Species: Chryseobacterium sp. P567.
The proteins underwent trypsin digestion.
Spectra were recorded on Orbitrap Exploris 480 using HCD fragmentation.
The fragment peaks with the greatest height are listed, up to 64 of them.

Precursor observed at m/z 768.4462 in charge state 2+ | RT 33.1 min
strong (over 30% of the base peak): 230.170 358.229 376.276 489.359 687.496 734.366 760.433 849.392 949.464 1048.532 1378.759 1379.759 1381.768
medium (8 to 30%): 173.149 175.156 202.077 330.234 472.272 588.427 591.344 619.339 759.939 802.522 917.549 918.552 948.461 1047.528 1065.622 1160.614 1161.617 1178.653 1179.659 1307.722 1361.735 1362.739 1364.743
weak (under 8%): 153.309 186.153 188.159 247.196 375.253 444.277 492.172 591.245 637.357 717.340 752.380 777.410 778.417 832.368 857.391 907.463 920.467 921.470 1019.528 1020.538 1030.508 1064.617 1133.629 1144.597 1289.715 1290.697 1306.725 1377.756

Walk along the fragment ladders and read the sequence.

Precursor record: m/z 768.4462 | charge 2+ | neutral mass 1534.878 Da.

Series: y; read from: C-terminus; start: water plus a proton (19.018):
y1 376.276: +357.258 = K(+229.16)
y2 489.359: +113.083 = L/I
y3 588.427: +99.068 = V
y4 687.496: +99.069 = V
y5 802.522: +115.026 = D
y6 917.549: +115.027 = D
y7 1064.617: +147.068 = F
y8 1178.653: +114.036 = N
From: last y ion; to: whole peptide (MH+); difference: 357.23 = Q with the terminal +229.16

The b ladder begins at 1.007 (a proton) and is read from the N-terminus:
b1 358.229: +357.222 = Q with the terminal +229.16
b2 472.272: +114.043 = N
b3 619.339: +147.067 = F
b4 734.366: +115.027 = D
b5 849.392: +115.026 = D
b6 948.461: +99.069 = V
b7 1047.528: +99.067 = V
b8 1160.614: +113.086 = L/I
Step from the last b ion to MH+ less water: 357.26 = K(+229.16)

The peptide that matches is (+229.16)-QNFDDVVLK(+229.16), with a calculated mass of 1534.876 Da. The steps do not tell L from I, so the letters chosen there are not shown by the ladders.

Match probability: 99%
Annotated peaks: 230.170 intact tag | 330.234 a1 | 358.229 b1 | 376.276 y1 | 444.277 a2 | 472.272 b2 | 489.359 y2 | 492.172 internal-NFDD | 588.427 y3 | 591.344 a3 | 619.339 b3 | 687.496 y4 | 717.340 b4-NH3 | 734.366 b4 | 802.522 y5 | 832.368 b5-NH3 | 849.392 b5 | 917.549 y6 | 920.467 a6 | 921.470 a6 13C | 948.461 b6 | 1019.528 a7 | 1030.508 b7-NH3 | 1047.528 b7 | 1064.617 y7 | 1160.614 b8 | 1178.653 y8